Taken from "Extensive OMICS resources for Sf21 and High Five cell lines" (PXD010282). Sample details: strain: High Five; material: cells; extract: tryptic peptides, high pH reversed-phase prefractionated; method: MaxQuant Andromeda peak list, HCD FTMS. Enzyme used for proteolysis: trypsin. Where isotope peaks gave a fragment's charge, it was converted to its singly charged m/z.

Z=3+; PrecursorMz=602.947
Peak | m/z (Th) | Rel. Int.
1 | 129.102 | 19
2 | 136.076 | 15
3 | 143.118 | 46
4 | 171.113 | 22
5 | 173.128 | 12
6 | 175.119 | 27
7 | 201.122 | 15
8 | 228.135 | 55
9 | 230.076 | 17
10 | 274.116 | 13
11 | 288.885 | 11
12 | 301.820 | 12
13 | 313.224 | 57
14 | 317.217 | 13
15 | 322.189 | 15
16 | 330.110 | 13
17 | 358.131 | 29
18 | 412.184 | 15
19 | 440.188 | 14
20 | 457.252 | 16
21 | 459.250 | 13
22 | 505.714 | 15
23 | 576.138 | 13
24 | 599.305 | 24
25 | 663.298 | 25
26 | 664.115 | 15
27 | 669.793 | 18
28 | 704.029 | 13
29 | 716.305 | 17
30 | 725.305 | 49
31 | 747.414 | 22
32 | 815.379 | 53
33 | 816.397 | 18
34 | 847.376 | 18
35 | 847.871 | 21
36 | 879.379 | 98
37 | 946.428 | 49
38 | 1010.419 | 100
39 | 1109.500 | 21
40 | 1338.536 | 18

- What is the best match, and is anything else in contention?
  IGGIQNDVMSEGM(ox)HFR
P(correct): 0.99

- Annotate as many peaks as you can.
  143.118	a2
171.113	b2
175.119	y1
228.135	b3
230.076	int(ND)
322.189	y2
440.188	y7++
459.250	y3
505.714	y8++
599.305	y5-CH4SO
663.298	y5
669.793	y11++
725.305	y12-NH3++
815.379	y7-CH4SO
847.376	y15++
847.871	y15++ iso1
879.379	y7
946.428	y8-CH4SO
1010.419	y8
1109.500	y9
1338.536	y11

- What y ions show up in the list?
  y1, y2, y3, y5, y7, y8, y9, y11 and y15.